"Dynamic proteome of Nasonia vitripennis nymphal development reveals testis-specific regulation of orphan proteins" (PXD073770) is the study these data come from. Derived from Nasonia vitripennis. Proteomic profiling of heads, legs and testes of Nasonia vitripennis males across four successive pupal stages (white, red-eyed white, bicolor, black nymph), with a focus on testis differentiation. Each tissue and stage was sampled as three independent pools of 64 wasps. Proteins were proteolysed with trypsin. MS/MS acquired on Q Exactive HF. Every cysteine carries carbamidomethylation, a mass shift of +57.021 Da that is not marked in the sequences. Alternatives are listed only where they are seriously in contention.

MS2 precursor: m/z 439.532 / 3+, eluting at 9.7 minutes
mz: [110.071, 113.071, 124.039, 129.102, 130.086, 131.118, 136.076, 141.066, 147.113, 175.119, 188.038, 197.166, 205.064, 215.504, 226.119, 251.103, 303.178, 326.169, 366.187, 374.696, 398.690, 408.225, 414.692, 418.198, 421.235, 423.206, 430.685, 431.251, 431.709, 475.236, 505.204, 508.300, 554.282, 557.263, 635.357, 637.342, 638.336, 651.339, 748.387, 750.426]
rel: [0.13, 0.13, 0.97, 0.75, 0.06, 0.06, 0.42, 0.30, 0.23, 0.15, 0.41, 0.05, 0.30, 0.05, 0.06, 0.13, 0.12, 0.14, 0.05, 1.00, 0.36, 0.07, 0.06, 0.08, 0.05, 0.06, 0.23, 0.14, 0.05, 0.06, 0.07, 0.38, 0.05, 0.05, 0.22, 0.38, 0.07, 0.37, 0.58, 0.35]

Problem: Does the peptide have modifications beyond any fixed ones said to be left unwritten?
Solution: Yes, record oxidation on M2.

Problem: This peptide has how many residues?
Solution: 12 amino acid residues.

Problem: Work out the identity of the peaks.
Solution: imm H (110.071) | imm Y (136.076) | b2-CH4SO (141.066) | y1 (175.119) | b2 (205.064) | y3 (303.178) | y6++ (326.169) | y7-NH3++ (366.187) | y7++ (374.696) | parent-CH4SO+++ (418.198) | y4-NH3 (423.206) | y9++ (475.236) | b5-CH4SO (505.204) | y5 (554.282) | y6 (651.339) | y7 (748.387)

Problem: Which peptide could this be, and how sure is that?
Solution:
1) GM(ox)YSNPPNHGAR, very high

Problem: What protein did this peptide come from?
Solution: Aspartate aminotransferase (100120655, A0A7M7HB28), residues 287 to 298.

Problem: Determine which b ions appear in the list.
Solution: b2.

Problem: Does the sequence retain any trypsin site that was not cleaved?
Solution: The peptide contains none.